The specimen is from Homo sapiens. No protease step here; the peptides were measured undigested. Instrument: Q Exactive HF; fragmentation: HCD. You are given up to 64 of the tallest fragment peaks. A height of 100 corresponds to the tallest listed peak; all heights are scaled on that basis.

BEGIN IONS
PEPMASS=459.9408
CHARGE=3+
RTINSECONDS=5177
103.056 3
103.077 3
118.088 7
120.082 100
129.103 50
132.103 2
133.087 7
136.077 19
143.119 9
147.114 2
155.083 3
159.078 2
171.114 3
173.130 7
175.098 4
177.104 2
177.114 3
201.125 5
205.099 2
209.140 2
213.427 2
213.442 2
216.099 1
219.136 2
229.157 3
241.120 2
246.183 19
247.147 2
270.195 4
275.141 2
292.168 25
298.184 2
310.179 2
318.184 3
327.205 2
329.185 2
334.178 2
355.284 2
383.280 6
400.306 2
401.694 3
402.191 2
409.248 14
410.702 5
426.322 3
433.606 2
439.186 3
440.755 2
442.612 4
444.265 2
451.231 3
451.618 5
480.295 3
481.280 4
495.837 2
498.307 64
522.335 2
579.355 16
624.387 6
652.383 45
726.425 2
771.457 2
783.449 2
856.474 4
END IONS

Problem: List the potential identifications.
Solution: RLIDPGFGIYKV (99%)

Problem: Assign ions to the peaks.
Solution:
* 118.09 = y1
* 120.08 = F immonium
* 136.08 = Y immonium
* 143.12 = int(GI-CO)
* 155.08 = int(PG)
* 171.11 = int(GI)
* 177.10 = int(GF-CO)
* 205.10 = int(GF)
* 229.16 = y2-NH3
* 246.18 = y2
* 270.20 = b2
* 292.17 = int(YK)
* 298.18 = b5^2
* 318.18 = b6-NH3^2
* 334.18 = int(GIY)
* 355.28 = a3
* 383.28 = b3
* 409.25 = y3
* 440.76 = y8^2
* 480.30 = b4-H2O
* 481.28 = b4-NH3
* 498.31 = b4
* 522.34 = y4
* 579.36 = y5
* 624.39 = a6
* 652.38 = b6
* 726.43 = y6
* 783.45 = y7
* 856.47 = b8

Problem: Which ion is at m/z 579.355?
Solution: m/z 579.355 is due to y5, that is, the last 5 residues (GIYKV), charge 1+.

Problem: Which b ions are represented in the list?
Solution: b2, b3, b4, b5, b6 and b8.